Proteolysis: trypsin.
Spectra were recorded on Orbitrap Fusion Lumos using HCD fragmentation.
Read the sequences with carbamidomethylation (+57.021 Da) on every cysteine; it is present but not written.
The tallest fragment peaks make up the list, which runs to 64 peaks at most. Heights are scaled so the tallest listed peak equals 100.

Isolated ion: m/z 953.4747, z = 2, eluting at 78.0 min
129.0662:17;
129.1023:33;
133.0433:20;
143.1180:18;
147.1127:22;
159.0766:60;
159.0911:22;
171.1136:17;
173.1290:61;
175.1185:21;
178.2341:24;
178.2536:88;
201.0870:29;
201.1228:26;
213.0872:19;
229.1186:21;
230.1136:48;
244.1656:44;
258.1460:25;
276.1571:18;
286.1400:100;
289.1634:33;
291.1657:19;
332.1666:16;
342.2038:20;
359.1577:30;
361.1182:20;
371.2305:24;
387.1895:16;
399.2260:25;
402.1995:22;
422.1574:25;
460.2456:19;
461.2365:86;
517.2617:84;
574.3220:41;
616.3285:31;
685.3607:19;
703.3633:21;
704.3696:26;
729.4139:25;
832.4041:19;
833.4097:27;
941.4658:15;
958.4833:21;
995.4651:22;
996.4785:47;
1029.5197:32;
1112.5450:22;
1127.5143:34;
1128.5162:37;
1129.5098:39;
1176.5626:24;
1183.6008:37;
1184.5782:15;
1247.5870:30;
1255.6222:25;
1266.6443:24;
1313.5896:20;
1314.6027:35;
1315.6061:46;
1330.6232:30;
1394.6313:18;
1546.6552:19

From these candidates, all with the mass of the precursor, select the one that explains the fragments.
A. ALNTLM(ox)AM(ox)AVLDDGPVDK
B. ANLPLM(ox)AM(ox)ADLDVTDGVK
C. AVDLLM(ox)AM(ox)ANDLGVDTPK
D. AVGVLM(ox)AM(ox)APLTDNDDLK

C fits best. Counting the matched b and y ions gives 1 for A, 1 for B, 13 for C and 2 for D.

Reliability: 90%
Labelled peaks: 147.11 y1, 244.17 y2, 460.25 y4, 616.33 y6, 729.41 y7, 958.48 y9, 1029.52 y10, 1176.56 y11, 1247.59 y12, 1394.63 y13, 171.11 b2, 286.14 b3, 399.23 b4, 129.10 y1-18, 941.47 y9-17, 1183.60 y12-64, 1330.62 y13-64, 143.12 a2, 258.15 a3, 371.23 a4, 332.17 int. LM(ox)A, 342.20 int. DLL